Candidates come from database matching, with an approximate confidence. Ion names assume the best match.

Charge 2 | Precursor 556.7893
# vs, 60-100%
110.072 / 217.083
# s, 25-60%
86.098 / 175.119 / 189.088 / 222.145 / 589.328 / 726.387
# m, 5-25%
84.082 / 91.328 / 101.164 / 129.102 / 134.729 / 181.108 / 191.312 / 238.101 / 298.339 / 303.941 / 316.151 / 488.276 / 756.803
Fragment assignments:
86.10  immonium L/I
110.07  immonium H
175.12  y1
189.09  a2
217.08  b2
316.15  b3
488.28  y4
589.33  y5
726.39  y6
First choice: SEVAHTLAER
Probability correct: 0.99
Modifications: none
Matched intensity: 78%
Bonds covered: 6 of 9
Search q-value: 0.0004
Measured neutral mass: 1111.564 Da
Residues the ladder does not order: S1-E2, L7-E9

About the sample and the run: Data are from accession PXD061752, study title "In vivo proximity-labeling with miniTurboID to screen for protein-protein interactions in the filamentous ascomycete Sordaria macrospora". This one is from Sordaria macrospora. The sample: material: mycelium, biotin affinity-enriched proteins; medium: Biomalt maize medium. The digesting enzyme was trypsin. Acquisition instrument: Q Exactive HF. Fragment peaks have been charge-reduced to 1+ wherever their charge could be determined.